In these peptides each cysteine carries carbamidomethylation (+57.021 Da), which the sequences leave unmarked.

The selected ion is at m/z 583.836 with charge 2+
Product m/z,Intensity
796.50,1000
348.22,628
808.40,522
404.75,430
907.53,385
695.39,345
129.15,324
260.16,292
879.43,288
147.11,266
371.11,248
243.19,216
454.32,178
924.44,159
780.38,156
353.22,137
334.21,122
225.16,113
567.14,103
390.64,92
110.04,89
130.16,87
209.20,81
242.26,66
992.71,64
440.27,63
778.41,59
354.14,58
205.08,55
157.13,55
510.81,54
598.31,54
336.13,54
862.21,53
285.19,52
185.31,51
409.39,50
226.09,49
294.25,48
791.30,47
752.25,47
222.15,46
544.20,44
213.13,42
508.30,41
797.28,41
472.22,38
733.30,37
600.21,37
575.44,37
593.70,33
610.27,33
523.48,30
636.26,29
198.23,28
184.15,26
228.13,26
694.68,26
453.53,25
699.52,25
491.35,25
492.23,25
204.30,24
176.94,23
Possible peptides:
  RHDSAQLVLK, 0.99
Mods: none
Share of listed intensity explained: 52%
Precursor neutral mass: 1165.657 Da
What each peak is:
* 110.04 = imm(H)
* 129.15 = a1
* 147.11 = y1
* 242.26 = y2-H2O
* 243.19 = y2-NH3
* 260.16 = y2
* 294.25 = b2
* 348.22 = b6 2+
* 404.75 = b7 2+
* 454.32 = y4-H2O
* 472.22 = y4
* 567.14 = b5
* 695.39 = b6
* 780.38 = a7
* 791.30 = b7-NH3
* 808.40 = b7
* 907.53 = b8

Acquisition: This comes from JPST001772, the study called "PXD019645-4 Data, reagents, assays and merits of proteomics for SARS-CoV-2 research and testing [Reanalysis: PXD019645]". The protein sample was treated with trypsin for digestion. Instrument: Orbitrap Fusion Lumos. MS2 resolution: low (0.5 m/z tolerance).